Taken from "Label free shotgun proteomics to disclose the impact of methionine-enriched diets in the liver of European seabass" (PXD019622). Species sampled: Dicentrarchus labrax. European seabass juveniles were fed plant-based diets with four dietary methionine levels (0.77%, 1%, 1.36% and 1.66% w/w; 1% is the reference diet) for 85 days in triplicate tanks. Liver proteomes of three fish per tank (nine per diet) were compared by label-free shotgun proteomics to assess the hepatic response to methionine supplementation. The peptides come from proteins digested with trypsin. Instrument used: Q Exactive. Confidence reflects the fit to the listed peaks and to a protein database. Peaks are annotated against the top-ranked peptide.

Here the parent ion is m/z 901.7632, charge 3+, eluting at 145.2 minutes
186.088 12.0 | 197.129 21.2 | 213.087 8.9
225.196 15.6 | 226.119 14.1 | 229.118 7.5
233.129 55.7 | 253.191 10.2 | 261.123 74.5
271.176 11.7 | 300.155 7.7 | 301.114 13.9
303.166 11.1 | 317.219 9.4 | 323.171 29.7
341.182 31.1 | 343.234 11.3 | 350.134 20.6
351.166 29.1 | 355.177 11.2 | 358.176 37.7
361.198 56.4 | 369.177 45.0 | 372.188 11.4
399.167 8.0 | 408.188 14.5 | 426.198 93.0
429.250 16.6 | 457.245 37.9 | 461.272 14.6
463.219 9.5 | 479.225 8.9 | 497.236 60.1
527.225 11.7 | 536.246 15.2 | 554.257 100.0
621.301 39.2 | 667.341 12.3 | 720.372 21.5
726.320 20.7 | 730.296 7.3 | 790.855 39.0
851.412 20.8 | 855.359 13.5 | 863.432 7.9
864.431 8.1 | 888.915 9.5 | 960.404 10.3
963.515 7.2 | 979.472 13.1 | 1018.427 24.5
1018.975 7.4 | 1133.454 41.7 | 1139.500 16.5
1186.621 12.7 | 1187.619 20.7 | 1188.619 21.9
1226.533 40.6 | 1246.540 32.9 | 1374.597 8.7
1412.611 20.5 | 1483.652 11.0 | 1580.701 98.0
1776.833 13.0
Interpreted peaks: 317.219 = y3 +GLK | 461.272 = y5 +GS | 621.301 = y6 +C[Carbamidomethyl] | 720.372 = y7 +V | 851.412 = y8 +M | 979.472 = y9 +Q | 1139.500 = y10 +C[Carbamidomethyl] | 1226.533 = y11 +S | 1412.611 = y12 +W | 1483.652 = y13 +A | 1580.701 = y14 +P | 790.855 = y14^2 | 1776.833 = y16 +PV | 888.915 = y16^2 | 1018.975 = y18^2 +PY | 369.177 = b4 | 426.198 = b5 +G | 497.236 = b6 +A | 554.257 = b7 +G | 667.341 = b8 +I | 351.166 = b4-H2O | 408.188 = b5-H2O | 479.225 = b6-H2O | 536.246 = b7-H2O | 341.182 = a4 | 186.088 = int(GAG) | 197.129 = int(PV) | 233.129 = int(PY-CO) | 261.123 = int(PY) | 355.177 = int(PAW) | 358.176 = int(PYP) | 457.245 = int(PYPV) | 730.296 = int(PAWSC[Carbamidomethyl]Q)
Top candidate: [Gln->pyro-Glu]-QASVGAGIPYPVPAWSC[Carbamidomethyl]QMVC[Carbamidomethyl]GSGLK
Certainty: firm
Theoretical neutral mass: 2702.2655 Da
Mass error: +0.8 ppm
Explained intensity: 67%
Cleavages seen: 17 of 25
Precursor neutral mass: 2702.268 Da
Order not shown by the fragments: Q1-V4, P9-Y10, P11-V12, G22-S23, G24-K26